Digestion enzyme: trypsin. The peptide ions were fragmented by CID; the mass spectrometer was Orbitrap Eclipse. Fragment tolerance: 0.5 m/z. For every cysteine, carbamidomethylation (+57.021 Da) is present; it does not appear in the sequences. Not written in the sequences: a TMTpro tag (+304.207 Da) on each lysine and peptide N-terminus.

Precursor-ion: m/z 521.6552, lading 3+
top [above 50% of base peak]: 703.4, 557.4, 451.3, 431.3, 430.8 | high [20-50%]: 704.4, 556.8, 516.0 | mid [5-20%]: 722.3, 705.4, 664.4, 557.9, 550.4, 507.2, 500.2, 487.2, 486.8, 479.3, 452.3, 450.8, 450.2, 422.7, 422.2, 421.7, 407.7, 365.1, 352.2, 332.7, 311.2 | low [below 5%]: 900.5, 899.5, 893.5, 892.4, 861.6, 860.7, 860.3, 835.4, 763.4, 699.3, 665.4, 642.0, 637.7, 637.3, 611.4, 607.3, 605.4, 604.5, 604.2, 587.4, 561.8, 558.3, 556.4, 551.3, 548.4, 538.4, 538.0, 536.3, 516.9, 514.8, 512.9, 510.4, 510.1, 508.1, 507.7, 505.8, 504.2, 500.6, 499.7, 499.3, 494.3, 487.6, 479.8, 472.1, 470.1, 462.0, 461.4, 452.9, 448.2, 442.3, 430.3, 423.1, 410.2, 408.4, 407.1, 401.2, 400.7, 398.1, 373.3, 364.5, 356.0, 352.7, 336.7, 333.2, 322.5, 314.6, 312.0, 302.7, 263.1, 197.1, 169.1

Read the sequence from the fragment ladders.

The neutral mass of the precursor (m/z 521.6552, 3+) is 1561.944 Da.

y ladder (C-terminus first), start = water + proton (19.018):
y1 451.3: +432.3 = K(+304.21)
y2 550.4: +99.1 = V
y3 664.4: +114.0 = N
y4 763.4: +99.0 = V
Gap from the last y ion to MH+: 799.6 = an unassigned stretch

b ladder from the N-terminus, baseline proton = 1.007:
b? 604.2: +603.2 = possibly L/I + W, after taking off the terminal +304.21
b? 703.4: +99.2 = V
b? 899.5: +196.1 = possibly P + V
Delta (MH+ - H2O - last b): 645.4 = an unassigned stretch

Given the precursor mass, the b ion at 703.4 and the y ion at 763.4 break bonds that are 97.2 apart: P

Partial sequence: {603.2}VPVNVK.

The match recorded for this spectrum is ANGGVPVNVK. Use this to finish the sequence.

603.2: (tmtpro)-ANGG, 603.330 by calculation
Calculated mass 1561.944 Da; observed 1561.944 Da.

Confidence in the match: very high, 99%
What each peak is: 430.8 is y5 2+; 703.4 is b5; 451.3 is y1; 556.8 is b9 2+; 704.4 is b5 13C; 516.0 is precursor-H2O 3+; 422.2 is y5-NH3 2+ or y5-H2O 2+; 452.3 is y1 13C; 664.4 is y3; 450.2 is b7 2+; 550.4 is y2; 665.4 is y3 13C; 604.2 is b4; 899.5 is b7; 763.4 is y4; 900.5 is b7 13C; 551.3 is y2 13C